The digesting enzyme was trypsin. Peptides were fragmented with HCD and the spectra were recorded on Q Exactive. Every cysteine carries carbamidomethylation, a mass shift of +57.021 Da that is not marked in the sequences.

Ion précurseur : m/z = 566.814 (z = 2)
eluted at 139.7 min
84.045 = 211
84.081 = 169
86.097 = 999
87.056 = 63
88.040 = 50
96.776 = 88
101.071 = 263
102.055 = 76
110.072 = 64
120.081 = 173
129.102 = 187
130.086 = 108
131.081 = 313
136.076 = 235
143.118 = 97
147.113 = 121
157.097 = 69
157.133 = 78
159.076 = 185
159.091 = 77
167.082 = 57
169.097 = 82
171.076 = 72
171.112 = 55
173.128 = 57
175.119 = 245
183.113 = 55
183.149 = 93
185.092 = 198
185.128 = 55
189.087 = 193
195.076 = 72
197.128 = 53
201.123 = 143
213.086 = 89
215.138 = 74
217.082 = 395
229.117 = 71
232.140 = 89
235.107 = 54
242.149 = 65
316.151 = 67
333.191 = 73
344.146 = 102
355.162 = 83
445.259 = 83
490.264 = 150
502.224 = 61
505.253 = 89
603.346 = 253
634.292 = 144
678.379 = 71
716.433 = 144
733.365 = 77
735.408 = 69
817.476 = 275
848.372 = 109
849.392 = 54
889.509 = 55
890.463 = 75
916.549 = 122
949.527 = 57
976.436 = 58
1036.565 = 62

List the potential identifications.
SEVTLLSIDR
Confidence: firm, 99%

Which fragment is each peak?
84.045 = E-H2O immonium, 86.097 = L/I immonium, 88.040 = D immonium, 102.055 = E immonium, 175.119 = y1, 189.087 = a2, 217.082 = b2, 316.151 = b3, 490.264 = y4, 603.346 = y5, 716.433 = y6, 817.476 = y7, 916.549 = y8

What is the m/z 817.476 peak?
Ion y7 is the peak at m/z 817.476: the last 7 residues (TLLSIDR), charge 1+.

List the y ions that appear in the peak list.
y1, y4, y5, y6, y7 and y8.